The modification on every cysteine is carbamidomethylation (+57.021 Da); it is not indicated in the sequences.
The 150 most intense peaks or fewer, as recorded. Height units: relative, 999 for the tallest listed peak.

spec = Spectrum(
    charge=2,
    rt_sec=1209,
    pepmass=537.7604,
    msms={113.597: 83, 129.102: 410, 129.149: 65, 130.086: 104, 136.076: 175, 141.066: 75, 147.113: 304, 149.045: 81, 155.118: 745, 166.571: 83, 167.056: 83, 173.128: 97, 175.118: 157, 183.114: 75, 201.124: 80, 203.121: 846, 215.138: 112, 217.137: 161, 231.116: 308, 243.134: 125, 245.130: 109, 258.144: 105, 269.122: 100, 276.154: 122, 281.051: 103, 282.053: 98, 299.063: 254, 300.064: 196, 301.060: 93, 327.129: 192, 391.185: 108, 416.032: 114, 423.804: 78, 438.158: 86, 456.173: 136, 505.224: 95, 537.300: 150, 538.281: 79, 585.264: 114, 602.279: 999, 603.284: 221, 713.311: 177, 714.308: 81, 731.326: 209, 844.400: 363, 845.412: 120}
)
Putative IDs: {"VMIEPNDEK": 0.99}
Formula: C45H75N11O17S; Precursor mass error: -0.1 ppm; Bonds covered: 7 of 8; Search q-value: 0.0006; Precursor neutral mass: 1073.506 Da; Order not fixed by the main ion series: V1-M2
Matched peaks:
* 147.113 = y1 +K
* 276.154 = y2 +E
* 391.185 = y3 +D
* 505.224 = y4 +N
* 602.279 = y5 +P
* 731.326 = y6 +E
* 844.400 = y7 +I
* 231.116 = b2 +VM
* 129.102 = y1-H2O
* 130.086 = y1-NH3
* 258.144 = y2-H2O
* 713.311 = y6-H2O
* 203.121 = a2
* 215.138 = int IE-CO
* 217.137 = int MI-CO
* 243.134 = int IE
* 245.130 = int MI
* 327.129 = int PND
* 456.173 = int EPND
* 603.284 = y5 M+1
* 714.308 = y6-H2O M+1

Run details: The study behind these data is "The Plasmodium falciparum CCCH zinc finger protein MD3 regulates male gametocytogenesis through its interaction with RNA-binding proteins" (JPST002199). Experimental condition: organism: Plasmodium falciparum. Proteins were cut into peptides with trypsin. Fragmentation method: HCD.